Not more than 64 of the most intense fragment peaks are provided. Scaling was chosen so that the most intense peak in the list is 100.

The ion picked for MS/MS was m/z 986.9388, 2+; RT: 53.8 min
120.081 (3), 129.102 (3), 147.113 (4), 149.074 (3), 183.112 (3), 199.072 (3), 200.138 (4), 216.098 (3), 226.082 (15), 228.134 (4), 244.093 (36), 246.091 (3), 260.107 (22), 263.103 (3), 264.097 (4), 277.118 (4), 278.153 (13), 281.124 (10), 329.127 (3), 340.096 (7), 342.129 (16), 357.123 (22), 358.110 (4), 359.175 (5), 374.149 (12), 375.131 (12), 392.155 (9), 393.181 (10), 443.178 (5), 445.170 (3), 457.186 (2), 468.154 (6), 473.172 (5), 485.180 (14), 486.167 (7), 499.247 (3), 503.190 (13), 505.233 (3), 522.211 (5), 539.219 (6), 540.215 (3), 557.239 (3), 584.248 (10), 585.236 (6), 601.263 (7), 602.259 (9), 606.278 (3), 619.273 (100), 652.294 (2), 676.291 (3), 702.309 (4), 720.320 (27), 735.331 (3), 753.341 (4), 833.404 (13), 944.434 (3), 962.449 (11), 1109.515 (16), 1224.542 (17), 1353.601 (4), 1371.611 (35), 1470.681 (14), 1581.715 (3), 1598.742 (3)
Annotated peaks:
120.08 → immonium F
129.10 → y1-18
147.11 → y1
200.14 → int(QV-28)
216.10 → a2
226.08 → b2-18
228.13 → int(QV)
244.09 → b2
246.09 → int(NM)
260.11 → int(MQ)
263.10 → int(FD)
277.12 → int(FE)
278.15 → y2
342.13 → int(PED)
357.12 → b3-18
358.11 → b3-17
359.18 → int(MQV)
374.15 → int(NMQ)
375.13 → b3
393.18 → y3
443.18 → int(TPED)
473.17 → int(PEDM)
485.18 → b4-18
486.17 → b4-17
503.19 → b4
584.25 → b5-18
585.24 → b5-17
601.26 → y5-18
602.26 → b5
619.27 → y5
702.31 → y6-18
720.32 → y6
833.40 → y7
944.43 → y8-18
962.45 → y8
1109.52 → y9
1224.54 → y10
1353.60 → y11-18
1371.61 → y11
1470.68 → y12
1581.72 → y13-17
1598.74 → y13
Hits:
1. ENMQVFDFELTPEDMK, probability 99%
Modified residues: none; Molecular formula: C86H129N19O30S2; Monoisotopic mass: 1971.8594 Da; Share of listed intensity explained: 85%; Cleavages seen: 13 of 15; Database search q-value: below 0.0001

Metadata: The sample under study is from Bos taurus. Cleavage enzyme: trypsin. Spectra from Q Exactive HF, fragmentation method HCD.